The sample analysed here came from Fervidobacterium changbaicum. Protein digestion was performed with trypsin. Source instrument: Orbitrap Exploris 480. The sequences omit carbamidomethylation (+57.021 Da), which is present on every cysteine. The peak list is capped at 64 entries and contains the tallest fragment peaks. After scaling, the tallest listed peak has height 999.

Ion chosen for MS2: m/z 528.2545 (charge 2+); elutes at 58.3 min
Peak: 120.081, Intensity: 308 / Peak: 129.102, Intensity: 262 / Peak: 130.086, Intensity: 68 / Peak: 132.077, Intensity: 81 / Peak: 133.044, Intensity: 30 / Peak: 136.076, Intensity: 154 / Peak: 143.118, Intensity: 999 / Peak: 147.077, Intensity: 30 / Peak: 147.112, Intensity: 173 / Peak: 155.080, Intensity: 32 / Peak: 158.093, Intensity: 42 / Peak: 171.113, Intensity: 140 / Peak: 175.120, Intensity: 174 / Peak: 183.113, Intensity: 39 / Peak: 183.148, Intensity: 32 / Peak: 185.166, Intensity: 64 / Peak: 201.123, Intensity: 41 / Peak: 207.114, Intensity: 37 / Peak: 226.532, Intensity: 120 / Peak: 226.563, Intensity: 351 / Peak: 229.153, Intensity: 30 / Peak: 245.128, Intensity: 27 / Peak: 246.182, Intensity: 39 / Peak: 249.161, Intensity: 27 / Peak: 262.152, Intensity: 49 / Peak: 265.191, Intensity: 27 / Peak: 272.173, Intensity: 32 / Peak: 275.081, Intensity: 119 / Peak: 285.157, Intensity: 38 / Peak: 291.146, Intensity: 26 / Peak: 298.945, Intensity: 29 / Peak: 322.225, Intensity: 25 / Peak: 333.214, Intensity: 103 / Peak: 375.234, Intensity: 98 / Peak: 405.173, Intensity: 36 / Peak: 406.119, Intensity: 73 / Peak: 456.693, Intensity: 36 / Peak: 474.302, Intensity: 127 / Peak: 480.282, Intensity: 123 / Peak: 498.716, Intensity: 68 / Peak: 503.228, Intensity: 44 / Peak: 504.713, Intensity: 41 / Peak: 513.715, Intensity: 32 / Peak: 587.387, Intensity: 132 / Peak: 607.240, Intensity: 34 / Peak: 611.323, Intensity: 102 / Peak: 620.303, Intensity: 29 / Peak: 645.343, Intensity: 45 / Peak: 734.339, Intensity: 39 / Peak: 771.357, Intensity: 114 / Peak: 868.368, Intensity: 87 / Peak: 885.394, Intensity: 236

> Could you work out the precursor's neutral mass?
1054.494 Da; that is (m/z − 1.00728) times 2.

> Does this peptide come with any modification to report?
Modifications to report: none.

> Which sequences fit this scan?
GINCMFSVK 99%

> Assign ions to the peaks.
imm. F 120.081
y1-H2O 129.102
y1-NH3 130.086
imm. C(cam) 133.044
a2 143.118
y1 147.112
b2 171.113
y2-NH3 229.153
y2 246.182
internal-NC 275.081
b3 285.157
y3 333.214
internal-NCM 406.119
y4 480.282
y5 611.323
y6 771.357
y7-NH3 868.368
y7 885.394

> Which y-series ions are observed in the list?
y1, y2, y3, y4, y5, y6 and y7.

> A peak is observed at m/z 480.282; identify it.
The identity of the m/z 480.282 peak is y4: the last 4 residues (FSVK), charge 1+.

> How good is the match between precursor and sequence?
From the calculated m/z, 528.2543, an error of +0.4 ppm follows.

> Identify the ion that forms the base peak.
The peak at m/z 143.118 belongs to a2, i.e. the first 2 residues (GI), charge 1+, minus CO.